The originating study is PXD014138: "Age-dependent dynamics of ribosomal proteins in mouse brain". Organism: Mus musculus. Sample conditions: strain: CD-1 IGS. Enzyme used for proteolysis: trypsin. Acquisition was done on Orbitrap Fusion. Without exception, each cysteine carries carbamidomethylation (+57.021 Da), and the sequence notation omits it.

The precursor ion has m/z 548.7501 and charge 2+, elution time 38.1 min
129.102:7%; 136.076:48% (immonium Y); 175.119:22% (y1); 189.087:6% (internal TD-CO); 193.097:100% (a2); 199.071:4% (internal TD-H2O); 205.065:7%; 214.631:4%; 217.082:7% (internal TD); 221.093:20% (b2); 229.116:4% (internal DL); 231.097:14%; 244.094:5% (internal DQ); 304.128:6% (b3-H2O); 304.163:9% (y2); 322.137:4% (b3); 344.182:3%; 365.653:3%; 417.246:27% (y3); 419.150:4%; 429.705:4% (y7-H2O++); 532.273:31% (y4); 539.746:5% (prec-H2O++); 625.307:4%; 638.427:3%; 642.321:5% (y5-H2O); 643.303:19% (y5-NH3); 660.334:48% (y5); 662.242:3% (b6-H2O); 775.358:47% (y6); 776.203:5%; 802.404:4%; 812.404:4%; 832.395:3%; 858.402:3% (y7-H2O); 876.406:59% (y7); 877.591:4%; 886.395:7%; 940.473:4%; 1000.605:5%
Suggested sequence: GYTDQDLER (prob. 99%)
Error: +2.2 ppm | Matched intensity: 85% | Bond coverage: 7 of 8 | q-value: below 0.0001 | From protein: ATP-binding cassette sub-family D member 2 (Abcd2, Q61285) | Location: 575-583 | Measured neutral mass: 1095.486 Da | Order not shown by the fragments: G1-Y2